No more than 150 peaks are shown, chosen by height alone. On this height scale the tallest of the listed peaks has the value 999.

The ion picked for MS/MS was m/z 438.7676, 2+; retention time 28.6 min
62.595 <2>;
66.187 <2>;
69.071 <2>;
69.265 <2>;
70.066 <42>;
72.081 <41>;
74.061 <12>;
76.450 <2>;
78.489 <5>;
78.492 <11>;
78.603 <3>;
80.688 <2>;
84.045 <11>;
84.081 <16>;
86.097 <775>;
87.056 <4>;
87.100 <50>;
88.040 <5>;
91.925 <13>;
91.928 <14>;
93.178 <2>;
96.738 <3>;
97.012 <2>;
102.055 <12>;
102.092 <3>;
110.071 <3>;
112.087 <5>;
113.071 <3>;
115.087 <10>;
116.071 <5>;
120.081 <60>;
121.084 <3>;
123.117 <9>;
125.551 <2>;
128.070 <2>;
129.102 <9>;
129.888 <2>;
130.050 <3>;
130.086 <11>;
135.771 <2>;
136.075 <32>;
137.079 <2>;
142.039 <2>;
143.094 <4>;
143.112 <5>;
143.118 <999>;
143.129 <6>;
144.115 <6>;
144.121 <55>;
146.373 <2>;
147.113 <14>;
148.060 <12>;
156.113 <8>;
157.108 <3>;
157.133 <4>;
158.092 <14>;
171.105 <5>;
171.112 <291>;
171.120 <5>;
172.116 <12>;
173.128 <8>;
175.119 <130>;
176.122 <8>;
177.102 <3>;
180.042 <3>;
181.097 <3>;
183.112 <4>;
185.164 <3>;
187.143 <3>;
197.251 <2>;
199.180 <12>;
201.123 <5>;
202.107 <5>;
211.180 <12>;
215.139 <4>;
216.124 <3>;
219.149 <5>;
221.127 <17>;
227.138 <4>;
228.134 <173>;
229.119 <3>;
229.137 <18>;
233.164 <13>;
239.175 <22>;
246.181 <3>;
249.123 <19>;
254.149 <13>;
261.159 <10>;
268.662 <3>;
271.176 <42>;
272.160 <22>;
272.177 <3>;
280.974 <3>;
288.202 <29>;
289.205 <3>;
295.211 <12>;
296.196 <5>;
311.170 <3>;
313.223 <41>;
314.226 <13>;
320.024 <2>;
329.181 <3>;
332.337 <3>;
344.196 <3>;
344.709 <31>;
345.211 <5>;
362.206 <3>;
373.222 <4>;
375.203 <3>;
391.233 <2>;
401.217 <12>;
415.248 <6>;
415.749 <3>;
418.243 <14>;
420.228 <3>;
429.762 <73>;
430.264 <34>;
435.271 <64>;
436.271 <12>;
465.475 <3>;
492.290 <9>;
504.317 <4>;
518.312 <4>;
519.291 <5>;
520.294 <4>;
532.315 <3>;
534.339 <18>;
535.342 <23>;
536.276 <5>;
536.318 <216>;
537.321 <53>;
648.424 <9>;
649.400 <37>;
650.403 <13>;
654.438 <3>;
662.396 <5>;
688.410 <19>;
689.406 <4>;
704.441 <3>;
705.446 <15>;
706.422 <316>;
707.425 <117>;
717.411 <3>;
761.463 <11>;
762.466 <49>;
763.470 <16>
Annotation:
- y1, 175.119
- y2, 288.202
- y3, 435.271
- y4, 536.318
- y4 2+, 268.662
- y5, 649.400
- y6, 706.422
- b2, 171.112
- b3, 228.134
- y1-H2O, 157.108
- y1-NH3, 158.092
- y2-NH3, 271.176
- y3-NH3, 418.243
- y4-H2O, 518.312
- y4-NH3, 519.291
- y6-H2O, 688.410
- y6-H2O 2+, 344.709
- a2, 143.118
- prec-H2O 2+, 429.762
- int LT-CO, 187.143
- int LT, 215.139
- int TF-CO, 221.127
- int FL-CO, 233.164
- int TF, 249.123
- int GLT-H2O, 254.149
- int FL, 261.159
- int GLT, 272.160
- int LTF-H2O, 344.196
- int LTF, 362.206
- imm(T), 74.061
- imm(L/I), 86.097
- imm(R-NH3), 112.087
- imm(F), 120.081
- imm(L/I) 13C, 87.100
- imm(F) 13C, 121.084
- a2 13C, 144.121
- b2 13C, 172.116
- y1 13C, 176.122
- b3 13C, 229.137
- y2-NH3 13C, 272.177
- y2 13C, 289.205
- y6-H2O 2+ 13C, 345.211
- prec-H2O 2+ 13C, 430.264
- y3 13C, 436.271
- y4 13C, 537.321
- y5 13C, 650.403
- y6 13C, 707.425
Putative peptide: GLGLTFLR
How sure: high, 99%
Mods: none | Chemical formula: C41H69N11O10 | Monoisotopic mass: 875.5229 Da | Mass error: -2.6 ppm | Protein match: GTPase Obg (obg, B5Y805) | Location: 224-231 | Taxon: Coprothermobacter proteolyticus | Precursor neutral mass: 875.521 Da | Order not shown by the fragments: G1-L2

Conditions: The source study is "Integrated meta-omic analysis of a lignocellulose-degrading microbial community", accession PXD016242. The sample: organism: SEM1b microbial consortium (Ruminiclostridium thermocellum, Coprothermobacter proteolyticus, Methanothermobacter thermautotrophicus and others); material: cells from culture; medium: spruce cellulose medium; time: 18 h. The protease used was trypsin. The fragmentation method was HCD, and the measurements were made on Q Exactive.